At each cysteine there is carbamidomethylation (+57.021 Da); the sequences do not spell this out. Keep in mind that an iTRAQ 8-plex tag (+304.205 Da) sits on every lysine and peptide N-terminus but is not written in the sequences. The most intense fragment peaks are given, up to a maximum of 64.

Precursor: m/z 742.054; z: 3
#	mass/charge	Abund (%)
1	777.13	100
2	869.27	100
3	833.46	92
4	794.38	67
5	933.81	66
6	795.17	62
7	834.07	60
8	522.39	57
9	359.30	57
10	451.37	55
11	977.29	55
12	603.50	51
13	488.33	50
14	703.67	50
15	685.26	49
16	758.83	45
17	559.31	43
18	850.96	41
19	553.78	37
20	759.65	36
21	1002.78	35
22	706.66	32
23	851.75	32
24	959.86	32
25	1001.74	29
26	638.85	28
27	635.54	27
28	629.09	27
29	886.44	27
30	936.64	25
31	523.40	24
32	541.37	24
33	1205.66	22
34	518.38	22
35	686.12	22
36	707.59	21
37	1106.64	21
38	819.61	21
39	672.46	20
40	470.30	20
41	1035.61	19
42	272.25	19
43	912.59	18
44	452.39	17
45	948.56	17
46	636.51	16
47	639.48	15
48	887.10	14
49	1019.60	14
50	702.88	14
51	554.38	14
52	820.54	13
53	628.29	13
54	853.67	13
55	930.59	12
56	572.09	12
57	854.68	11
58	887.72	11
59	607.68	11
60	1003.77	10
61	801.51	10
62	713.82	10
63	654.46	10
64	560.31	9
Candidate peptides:
  LTCEGAVAVAEFIAESPR, probability 0.99
Modified residues: only the fixed ones; Intensity explained: 49%; Cleavages seen: 12 of 17; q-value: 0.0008; Source protein: Protein phosphatase 1 regulatory subunit 37 (Ppp1r37, B2RYF1); Residues: 377-394; Neutral mass: 2223.140 Da
Fragment ions: 777.13 [b12^2], 869.27 [b14^2], 833.46 [b13^2], 933.81 [b15^2], 359.30 [y3], 977.29 [b16^2], 603.50 [b9^2], 488.33 [y4], 703.67 [b11^2], 559.31 [y5], 638.85 [b10^2], 936.64 [b6], 541.37 [y5-H2O], 1205.66 [b9], 1106.64 [b8], 819.61 [y7], 672.46 [y6], 470.30 [y4-H2O], 1035.61 [b7], 272.25 [y2], 948.56 [y8], 1019.60 [y9], 820.54 [y7 M+1], 853.67 [y16^2], 930.59 [y8-H2O], 801.51 [y7-H2O], 654.46 [y6-H2O], 560.31 [y5 M+1]

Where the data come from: The sample derives from Rattus rattus. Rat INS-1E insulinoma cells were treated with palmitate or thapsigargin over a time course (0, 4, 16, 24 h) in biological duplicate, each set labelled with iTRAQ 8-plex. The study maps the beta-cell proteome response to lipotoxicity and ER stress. The proteins were cleaved with trypsin. Instrument = LTQ Orbitrap Velos; fragmentation = CID. Fragments were measured at unit resolution, so match them within 0.5 m/z.